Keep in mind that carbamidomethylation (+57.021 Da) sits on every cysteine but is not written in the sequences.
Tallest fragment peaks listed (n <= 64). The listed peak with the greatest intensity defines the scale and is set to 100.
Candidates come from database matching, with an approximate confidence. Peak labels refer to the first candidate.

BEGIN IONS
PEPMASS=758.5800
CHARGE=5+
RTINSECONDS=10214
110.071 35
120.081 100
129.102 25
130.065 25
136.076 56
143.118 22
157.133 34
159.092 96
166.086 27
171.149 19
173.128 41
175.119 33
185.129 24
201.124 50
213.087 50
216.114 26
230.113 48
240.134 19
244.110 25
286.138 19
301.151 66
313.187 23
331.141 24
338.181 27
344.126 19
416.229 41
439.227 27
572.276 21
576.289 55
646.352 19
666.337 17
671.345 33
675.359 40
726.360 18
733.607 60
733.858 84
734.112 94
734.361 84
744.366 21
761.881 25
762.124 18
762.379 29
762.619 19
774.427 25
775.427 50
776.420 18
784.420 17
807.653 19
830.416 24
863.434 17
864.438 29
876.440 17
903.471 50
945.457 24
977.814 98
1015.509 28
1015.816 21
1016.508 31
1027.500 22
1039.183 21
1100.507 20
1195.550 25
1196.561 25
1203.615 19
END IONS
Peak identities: 175.12 y(1)+ +R | 338.18 y(2)+ +Y | 439.23 y(3)+ +T | 576.29 y(4)+ +H | 675.36 y(5)+ +V | 774.43 y(6)+ +V | 903.47 y(7)+ +E | 1203.62 y(10)+ +SNV | 666.34 y(11)++ +Q | 830.42 y(21)+++ | 863.43 y(22)+++ +V | 945.46 y(24)+++ +DM | 977.81 y(25)+++ +P | 1015.51 y(26)+++ +L | 1039.18 y(27)+++ +A | 201.12 b(2)+ +IS | 744.37 b(7)+ | 240.13 b(3)-H2O+ | 726.36 b(7)-H2O+ | 173.13 a(2)+ | 157.13 int AL-CO | 185.13 int AL | 213.09 int PD | 216.11 int GW-CO | 230.11 int TQ | 244.11 int GW | 301.15 int TQA | 313.19 int QAL | 331.14 int SGW | 344.13 int PDM | 110.07 immonium H | 120.08 immonium F | 136.08 immonium Y | 159.09 immonium W | 775.43 y(6)+ isotope
Proposed peptide: ISGWTQALPDMVVSHLFGKEEMQSNVEVVHTYR picked at isotope +1
Match confidence: 0.90
Other contenders: nothing close
Elemental formula: C168H259N45O51S2
Monoisotopic mass: 3786.8498 Da
Explained intensity: 59%
Backbone bonds with an ion: 16 of 32
Taxon: Homo sapiens
Order not fixed by the main ion series: I1-S2, G3-Q6, D10-M11, V13-M22, S24-V26

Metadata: Sample source (organism): Homo sapiens. Conditions of this sample: material: prostate tissue, FFPE radical prostatectomy; method: Super-SILAC spike-in standard, Q Exactive; extract: whole cell protein extract, FASP digest, SAX fractionation. The protease here was trypsin. Fragmented by HCD.